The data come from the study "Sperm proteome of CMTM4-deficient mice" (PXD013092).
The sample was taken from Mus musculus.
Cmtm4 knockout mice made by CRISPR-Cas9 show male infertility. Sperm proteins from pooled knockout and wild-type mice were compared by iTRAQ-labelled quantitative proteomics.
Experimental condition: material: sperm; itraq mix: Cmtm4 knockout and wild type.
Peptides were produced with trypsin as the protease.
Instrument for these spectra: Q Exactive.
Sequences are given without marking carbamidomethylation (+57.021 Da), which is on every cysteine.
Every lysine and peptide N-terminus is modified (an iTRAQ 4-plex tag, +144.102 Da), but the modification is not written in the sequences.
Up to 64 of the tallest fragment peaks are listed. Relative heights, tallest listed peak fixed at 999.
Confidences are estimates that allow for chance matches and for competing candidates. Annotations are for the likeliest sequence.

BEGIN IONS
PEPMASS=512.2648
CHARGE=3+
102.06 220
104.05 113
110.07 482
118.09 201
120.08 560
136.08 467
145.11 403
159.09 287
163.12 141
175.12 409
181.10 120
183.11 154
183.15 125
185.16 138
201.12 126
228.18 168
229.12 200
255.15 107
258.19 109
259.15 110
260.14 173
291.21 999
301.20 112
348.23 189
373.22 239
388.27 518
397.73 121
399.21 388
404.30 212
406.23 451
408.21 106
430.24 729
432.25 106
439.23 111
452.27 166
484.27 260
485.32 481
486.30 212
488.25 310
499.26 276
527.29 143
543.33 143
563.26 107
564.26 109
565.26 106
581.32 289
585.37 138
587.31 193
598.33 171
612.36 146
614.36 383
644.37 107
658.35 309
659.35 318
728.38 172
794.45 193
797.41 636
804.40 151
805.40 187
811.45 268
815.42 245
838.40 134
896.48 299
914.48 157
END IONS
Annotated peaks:
  118.09 y1
  452.27 b3
  581.32 b4
  728.38 b5
  815.42 b6
  408.21 b6++
  914.48 b7
  229.12 y2-H2O
  797.41 b6-H2O
  399.21 b6-H2O++
  896.48 b7-H2O
  102.06 imm. E
  110.07 imm. H
  120.08 imm. F
  145.11 intact tag
Match: HGIEFSVISSSEV (confidence 99%)
Mods: only the fixed ones; Formula: C65[13C]3H107N16[15N]O23; Calculated monoisotopic mass: 1533.7797 Da; Precursor error: -4.6 ppm; Measured neutral mass: 1533.773 Da